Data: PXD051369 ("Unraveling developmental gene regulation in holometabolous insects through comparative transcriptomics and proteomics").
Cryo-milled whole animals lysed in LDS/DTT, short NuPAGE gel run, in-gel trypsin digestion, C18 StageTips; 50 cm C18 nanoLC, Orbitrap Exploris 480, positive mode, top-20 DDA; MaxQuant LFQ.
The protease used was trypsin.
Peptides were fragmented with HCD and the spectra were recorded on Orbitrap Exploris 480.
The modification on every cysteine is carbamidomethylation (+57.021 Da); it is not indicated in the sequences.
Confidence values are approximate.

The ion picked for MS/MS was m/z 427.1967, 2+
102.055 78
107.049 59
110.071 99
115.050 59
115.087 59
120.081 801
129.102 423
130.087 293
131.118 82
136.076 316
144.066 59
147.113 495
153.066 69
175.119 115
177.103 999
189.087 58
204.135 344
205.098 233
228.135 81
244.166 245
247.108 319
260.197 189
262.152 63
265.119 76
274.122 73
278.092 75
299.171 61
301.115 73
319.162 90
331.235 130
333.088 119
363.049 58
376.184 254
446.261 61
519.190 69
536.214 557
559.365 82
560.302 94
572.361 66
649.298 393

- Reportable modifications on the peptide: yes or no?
  None to report.

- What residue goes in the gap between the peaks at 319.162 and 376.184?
  The spacing comes out at 57.022. That corresponds to glycine (G), residue mass 57.021.

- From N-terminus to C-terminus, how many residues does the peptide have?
  Length: 8 residues.

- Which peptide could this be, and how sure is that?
  * GFLCGDGK (prob. 0.99)

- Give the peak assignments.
  a2: 177.103
imm(F): 120.081
y5: 536.214
y1: 147.113
y1-H2O: 129.102
y6: 649.298
y2: 204.135
y1-NH3: 130.087
y4: 376.184
b2: 205.098
int(CGD): 333.088
y3: 319.162
int(LC): 274.122
y5-NH3: 519.190

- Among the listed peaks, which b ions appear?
  b2.

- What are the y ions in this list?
  y1, y2, y3, y4, y5 and y6.